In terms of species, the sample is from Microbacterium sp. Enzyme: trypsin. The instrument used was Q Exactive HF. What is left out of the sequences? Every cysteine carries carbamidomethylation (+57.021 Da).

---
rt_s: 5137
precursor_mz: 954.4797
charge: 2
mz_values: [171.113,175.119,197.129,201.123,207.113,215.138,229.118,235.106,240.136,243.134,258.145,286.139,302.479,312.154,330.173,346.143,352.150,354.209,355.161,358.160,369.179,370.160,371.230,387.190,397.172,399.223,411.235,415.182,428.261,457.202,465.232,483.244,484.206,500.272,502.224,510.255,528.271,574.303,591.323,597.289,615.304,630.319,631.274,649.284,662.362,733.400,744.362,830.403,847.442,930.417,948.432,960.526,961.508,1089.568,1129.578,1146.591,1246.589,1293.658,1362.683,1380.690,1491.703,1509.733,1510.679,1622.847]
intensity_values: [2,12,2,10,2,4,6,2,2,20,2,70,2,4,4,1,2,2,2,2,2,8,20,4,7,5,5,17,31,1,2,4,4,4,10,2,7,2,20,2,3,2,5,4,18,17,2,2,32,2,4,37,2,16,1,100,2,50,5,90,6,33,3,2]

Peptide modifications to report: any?
Modifications to report: none.

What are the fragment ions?
y1 +R (175.119); y4 +GPV (428.261); y5 +Y (591.323); y6 +A (662.362); y7 +A (733.400); y8 +N (847.442); y9 +L (960.526); y10 +E (1089.568); y11 +G (1146.591); y12 +F (1293.658); y13 +S (1380.690); y14 +E (1509.733); b2 +IG (171.113); b3 +D (286.139); b4 +L (399.223); b5 +E (528.271); b6 +S (615.304); b9 +FGE (948.432); b12 +LNA (1246.589); y4-17 (411.235); y5-17 (574.303); y13-18 (1362.683); b5-18 (510.255); b6-18 (597.289); b7-18 (744.362); b9-18 (930.417); a3 (258.145); a4 (371.230); a5 (500.272); internal-PV (197.129); internal-DL-28 (201.123); internal-SF-28 (207.113); internal-LE-28 (215.138); internal-DL (229.118); internal-SF (235.106); internal-LE (243.134); internal-DLE (358.160); internal-GDLE (415.182)

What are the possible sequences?
IGDLESFGELNAAYGPVR
ID confidence: very strong

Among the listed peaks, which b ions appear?
b2, b3, b4, b5, b6, b9 and b12.

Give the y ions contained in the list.
y1, y4, y5, y6, y7, y8, y9, y10, y11, y12, y13 and y14.

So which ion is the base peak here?
m/z 1146.591 is assigned as y11, that is, the last 11 residues (GELNAAYGPVR), charge 1+.